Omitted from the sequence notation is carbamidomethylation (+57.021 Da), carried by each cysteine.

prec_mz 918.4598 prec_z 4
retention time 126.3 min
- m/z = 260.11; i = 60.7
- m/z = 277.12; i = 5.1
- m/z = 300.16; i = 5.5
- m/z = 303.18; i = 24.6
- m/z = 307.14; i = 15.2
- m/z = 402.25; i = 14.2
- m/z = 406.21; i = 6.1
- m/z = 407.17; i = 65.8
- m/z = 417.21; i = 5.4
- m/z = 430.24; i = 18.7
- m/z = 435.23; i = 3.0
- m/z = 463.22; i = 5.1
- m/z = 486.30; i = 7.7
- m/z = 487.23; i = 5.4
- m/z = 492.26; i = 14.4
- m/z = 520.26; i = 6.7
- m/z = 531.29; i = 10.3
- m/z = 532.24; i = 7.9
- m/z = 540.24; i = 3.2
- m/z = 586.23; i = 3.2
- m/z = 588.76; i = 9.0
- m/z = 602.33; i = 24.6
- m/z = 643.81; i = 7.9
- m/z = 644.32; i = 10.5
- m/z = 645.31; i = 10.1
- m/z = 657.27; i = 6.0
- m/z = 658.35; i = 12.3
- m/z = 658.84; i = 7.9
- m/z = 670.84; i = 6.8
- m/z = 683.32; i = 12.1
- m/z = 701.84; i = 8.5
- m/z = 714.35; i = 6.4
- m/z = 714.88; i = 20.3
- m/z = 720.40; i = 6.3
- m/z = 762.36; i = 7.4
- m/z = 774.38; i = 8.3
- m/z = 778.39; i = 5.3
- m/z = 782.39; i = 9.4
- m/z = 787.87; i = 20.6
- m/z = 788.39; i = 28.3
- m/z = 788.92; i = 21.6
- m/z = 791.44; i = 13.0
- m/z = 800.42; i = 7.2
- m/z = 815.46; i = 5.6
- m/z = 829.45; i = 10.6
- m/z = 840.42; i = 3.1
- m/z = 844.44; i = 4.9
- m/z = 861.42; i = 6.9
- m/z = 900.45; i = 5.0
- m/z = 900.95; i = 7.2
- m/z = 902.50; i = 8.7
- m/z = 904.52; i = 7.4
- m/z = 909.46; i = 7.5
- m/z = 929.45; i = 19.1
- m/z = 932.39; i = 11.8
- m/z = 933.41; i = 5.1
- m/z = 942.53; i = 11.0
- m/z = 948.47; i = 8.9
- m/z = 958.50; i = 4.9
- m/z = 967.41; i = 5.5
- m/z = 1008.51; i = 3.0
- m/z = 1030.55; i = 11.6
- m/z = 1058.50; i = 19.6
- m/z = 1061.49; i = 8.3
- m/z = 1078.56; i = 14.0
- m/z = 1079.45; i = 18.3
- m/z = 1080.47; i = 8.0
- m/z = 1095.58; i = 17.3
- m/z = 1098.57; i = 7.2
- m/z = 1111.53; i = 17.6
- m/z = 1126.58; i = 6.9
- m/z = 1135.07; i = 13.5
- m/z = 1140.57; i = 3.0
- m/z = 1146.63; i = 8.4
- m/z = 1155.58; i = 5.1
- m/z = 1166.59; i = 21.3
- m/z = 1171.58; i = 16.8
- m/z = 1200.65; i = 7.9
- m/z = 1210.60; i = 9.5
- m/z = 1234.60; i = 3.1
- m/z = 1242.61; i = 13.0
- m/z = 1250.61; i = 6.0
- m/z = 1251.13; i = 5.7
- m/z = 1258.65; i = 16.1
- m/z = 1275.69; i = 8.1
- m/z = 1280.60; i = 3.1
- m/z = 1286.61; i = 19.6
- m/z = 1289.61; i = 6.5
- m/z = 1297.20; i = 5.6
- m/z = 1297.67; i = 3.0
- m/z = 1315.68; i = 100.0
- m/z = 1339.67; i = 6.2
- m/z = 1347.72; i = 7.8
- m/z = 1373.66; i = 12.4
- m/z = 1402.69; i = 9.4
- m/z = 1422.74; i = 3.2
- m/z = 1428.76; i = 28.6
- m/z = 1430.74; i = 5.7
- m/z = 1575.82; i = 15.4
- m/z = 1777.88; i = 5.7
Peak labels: y2 (307.14) | y3 (406.21) | y5 (683.32) | y6 (782.39) | y7 (929.45) | y8 (1058.50) | y9 (1171.58) | y10 (1242.61) | y11 (1339.67) | y15 (1777.88) | y20^2+ (1135.07) | b4 (417.21) | b5 (532.24) | b9 (932.39) | b10 (1079.45) | b10^2+ (540.24) | b11^2+ (588.76) | b12 (1289.61) | b12^2+ (645.31) | b13 (1402.69) | b13^2+ (701.84) | b22^2+ (1166.59) | b24^2+ (1250.61) | y20-NH3^2+ (1126.58) | internal-PGSHL (492.26)
Plausible peptides:
1. SSNKDPSSEFPILPGSHLPLNNPALEFVNYVCK 0.99
Molecular formula: C165H252N42O51S; Monoisotopic mass: 3669.8137 Da; Backbone bonds with an ion: 17 of 32; Protein: DNA polymerase epsilon catalytic subunit (NEMVEDRAFT_v1g119951, A7SIT9); Taxon: Nematostella vectensis

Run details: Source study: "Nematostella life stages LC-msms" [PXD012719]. The sample comes from Nematostella vectensis. The protease used was trypsin. The measurements used Q Exactive as the mass spectrometer and HCD for fragmentation.